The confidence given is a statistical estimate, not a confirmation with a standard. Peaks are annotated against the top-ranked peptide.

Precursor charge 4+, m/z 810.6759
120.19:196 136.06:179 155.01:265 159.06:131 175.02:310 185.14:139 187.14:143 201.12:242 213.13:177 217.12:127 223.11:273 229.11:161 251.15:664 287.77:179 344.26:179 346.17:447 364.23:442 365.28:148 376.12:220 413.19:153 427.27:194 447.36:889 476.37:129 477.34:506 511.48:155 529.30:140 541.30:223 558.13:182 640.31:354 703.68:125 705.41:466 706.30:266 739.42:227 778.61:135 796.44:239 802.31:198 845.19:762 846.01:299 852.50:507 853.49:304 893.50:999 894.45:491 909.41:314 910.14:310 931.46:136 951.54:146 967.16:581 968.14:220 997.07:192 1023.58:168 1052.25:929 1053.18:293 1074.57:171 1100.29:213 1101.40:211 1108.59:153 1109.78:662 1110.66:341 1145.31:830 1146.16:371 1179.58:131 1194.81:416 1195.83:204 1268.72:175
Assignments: y1 (175.02) | y3 (413.19) | y4 (541.30) | y5 (640.31) | y6 (739.42) | y7 (796.44) | y8 (893.50) | y8^2+ (447.36) | y15^2+ (845.19) | y16^2+ (909.41) | y17^2+ (967.16) | y18^2+ (1023.58) | y19^2+ (1052.25) | y20^2+ (1109.78) | y21^2+ (1145.31) | y22^2+ (1194.81) | b2 (251.15) | b3 (364.23) | b4 (477.34) | b5^2+ (287.77) | b6 (705.41) | b7 (852.50) | b8^2+ (476.37) | b20^2+ (1108.59) | a2 (223.11) | b8 or b17^2+ (951.54) | imm. F (120.19) | b3 iso1 (365.28) | b6 iso1 (706.30) | b7 iso1 (853.49) | y8 iso1 (894.45)
Shortlist:
* HLILPMFVADGIDEPRPINSMPGVVQHTR (prob. 0.99)
Formula: C144H231N41O40S2; Mass error: +0.0 ppm; Cleavages seen: 21 of 28; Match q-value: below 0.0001; Organism: Mycolicibacterium smegmatis; Order not fixed by the main ion series: H1-L2, P15-S20, H27-T28

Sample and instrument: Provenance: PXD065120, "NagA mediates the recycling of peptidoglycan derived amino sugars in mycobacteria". Species of origin: Mycolicibacterium smegmatis. The sample: material: whole cells; medium: Middlebrook 7H9; time: mid-exponential phase (OD600 0.8); genotype: nagA deletion mutant. enzyme=trypsin. These spectra were measured on Orbitrap Fusion. Expect fragment mass errors of up to 0.5 m/z.